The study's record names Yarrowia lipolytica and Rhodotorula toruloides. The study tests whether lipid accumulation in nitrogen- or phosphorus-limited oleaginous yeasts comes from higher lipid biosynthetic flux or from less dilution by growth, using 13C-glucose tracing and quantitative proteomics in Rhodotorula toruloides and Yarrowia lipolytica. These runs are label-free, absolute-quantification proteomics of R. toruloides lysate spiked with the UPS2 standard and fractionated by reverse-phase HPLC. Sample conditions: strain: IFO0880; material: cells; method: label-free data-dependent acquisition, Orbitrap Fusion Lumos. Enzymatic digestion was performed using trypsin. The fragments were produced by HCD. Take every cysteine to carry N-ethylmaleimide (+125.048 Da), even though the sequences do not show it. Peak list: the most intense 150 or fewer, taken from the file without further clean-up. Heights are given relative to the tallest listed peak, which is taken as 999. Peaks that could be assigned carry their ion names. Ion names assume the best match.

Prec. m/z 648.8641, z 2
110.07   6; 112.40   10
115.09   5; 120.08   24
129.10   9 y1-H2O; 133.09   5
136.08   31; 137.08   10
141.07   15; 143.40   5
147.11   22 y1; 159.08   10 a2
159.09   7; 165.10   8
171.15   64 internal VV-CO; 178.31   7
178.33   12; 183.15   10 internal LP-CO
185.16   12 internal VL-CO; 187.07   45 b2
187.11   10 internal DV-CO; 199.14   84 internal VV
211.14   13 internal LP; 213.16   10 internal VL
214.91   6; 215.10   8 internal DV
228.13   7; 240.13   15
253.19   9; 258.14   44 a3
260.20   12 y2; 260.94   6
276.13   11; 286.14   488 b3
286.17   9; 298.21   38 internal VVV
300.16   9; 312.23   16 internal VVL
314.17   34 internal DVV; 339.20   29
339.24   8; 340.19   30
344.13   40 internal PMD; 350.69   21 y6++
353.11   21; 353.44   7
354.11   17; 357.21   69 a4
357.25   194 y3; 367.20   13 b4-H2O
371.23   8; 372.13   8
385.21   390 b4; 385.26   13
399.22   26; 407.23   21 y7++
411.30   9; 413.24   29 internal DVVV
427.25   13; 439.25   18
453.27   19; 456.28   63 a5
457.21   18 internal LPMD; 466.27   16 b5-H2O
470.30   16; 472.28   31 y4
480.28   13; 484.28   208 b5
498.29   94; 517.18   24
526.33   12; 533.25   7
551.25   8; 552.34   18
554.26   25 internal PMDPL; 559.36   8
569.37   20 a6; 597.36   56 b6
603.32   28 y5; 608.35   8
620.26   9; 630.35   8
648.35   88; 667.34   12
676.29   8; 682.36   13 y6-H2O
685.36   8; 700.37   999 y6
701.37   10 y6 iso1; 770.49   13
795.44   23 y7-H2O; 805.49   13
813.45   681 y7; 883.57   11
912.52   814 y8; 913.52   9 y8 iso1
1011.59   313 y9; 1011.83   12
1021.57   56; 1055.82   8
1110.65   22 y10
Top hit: ADVVVLPMDPLK (confidence 0.99)
Theoretical neutral mass: 1295.7159 Da; Precursor mass error: -1.7 ppm; Intensity explained: 85%; Bond coverage: 10 of 11; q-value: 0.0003; Residues whose order the peaks leave open: A1-D2